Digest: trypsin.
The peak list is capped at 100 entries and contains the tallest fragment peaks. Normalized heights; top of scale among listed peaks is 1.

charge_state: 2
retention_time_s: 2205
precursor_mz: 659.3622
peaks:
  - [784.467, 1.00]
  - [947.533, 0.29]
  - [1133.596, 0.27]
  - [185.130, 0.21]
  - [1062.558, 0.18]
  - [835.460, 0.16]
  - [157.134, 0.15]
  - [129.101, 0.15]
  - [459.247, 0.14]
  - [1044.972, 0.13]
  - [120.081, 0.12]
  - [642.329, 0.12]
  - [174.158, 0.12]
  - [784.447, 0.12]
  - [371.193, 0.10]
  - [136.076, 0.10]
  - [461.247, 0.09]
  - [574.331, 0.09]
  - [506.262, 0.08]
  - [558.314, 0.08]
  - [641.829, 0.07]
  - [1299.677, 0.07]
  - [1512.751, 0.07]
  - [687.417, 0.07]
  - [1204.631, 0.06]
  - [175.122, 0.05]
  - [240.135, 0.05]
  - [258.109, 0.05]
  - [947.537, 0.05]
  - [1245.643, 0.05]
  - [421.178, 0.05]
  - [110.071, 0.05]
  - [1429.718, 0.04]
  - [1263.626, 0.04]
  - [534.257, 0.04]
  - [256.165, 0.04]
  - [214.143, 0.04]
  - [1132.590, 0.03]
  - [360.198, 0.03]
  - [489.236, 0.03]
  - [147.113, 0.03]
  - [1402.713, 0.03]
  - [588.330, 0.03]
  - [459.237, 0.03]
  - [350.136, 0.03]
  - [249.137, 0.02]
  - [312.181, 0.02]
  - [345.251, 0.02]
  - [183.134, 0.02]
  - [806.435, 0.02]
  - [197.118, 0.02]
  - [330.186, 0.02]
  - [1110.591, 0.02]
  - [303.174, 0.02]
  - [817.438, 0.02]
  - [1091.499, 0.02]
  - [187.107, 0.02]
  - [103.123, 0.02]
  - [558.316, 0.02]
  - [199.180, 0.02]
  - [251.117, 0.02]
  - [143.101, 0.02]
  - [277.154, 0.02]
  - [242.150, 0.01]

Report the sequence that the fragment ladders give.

The neutral mass of the precursor (m/z 659.3622, 2+) is 1316.710 Da.

Take water plus a proton (19.018) as the start and read the y series from the C-terminus:
y1 175.122: +156.104 = R
y2 303.174: +128.052 = Q
y3 360.198: +57.024 = G
y4 461.247: +101.049 = T
y5 574.331: +113.084 = L/I
y6 687.417: +113.086 = L/I
y7 784.467: +97.050 = P
y8 947.533: +163.066 = Y
y9 1062.558: +115.025 = D
y10 1133.596: +71.038 = A
y11 1204.631: +71.035 = A
From the last y ion to the intact peptide (MH+): 113.09 = L/I

Reading the b ions from the N-terminus, with a proton (1.007) as the start:
b2 185.130: +184.123 = maybe A + L/I; order not shown
b3 256.165: +71.035 = A
b4 371.193: +115.028 = D
b5 534.257: +163.064 = Y

We match the spectrum to LAADYPLLTGQR, calculated mass 1316.709 Da. Telling L from I takes more than these masses.

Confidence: 99%
Matched peaks: 136.08 -> Imm-Y; 157.13 -> a2; 175.12 -> y1; 185.13 -> b2; 256.17 -> b3; 258.11 -> internal AAD; 303.17 -> y2; 350.14 -> internal ADY; 360.20 -> y3; 371.19 -> b4; 461.25 -> y4; 489.24 -> internal DYPL; 506.26 -> a5; 534.26 -> b5; 574.33 -> y5; 687.42 -> y6; 784.47 -> y7; 947.53 -> y8; 1062.56 -> y9; 1133.60 -> y10; 1204.63 -> y11